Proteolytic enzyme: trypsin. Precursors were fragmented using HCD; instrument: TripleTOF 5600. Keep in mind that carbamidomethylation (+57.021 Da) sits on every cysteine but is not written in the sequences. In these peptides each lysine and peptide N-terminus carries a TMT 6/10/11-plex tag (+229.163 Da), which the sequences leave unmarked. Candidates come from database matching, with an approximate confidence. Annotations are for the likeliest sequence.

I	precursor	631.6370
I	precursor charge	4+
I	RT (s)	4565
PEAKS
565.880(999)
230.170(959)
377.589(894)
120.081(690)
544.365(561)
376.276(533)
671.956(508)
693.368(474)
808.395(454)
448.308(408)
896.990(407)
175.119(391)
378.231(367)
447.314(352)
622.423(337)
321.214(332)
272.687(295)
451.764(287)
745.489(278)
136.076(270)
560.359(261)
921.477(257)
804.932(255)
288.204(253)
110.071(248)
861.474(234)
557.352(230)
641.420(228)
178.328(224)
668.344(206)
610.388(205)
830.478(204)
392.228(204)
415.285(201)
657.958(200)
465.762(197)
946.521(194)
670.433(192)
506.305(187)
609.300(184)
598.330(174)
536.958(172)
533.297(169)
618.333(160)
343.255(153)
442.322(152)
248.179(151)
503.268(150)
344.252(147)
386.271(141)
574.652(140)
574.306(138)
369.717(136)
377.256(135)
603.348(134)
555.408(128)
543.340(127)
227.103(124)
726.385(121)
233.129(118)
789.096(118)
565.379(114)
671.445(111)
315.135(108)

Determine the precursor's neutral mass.
2522.519 Da, from (m/z − 1.00728) × 4.

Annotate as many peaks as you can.
175.119 = y1 | 693.368 = y6 | 808.395 = y7 | 921.477 = y8 | 565.880 = b4++ | 377.589 = b4+++ | 622.423 = b5++ | 415.285 = b5+++ | 671.956 = b6++ | 448.308 = b6+++ | 745.489 = b7++ | 618.333 = y5-H2O | 120.081 = imm F | 230.170 = cleaved tag

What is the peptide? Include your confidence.
KKADIVFLLDGSINFR
Est. probability: 0.99
Other contenders: none

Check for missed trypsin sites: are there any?
Cleavage was missed after K1 and K2, for a total of 2.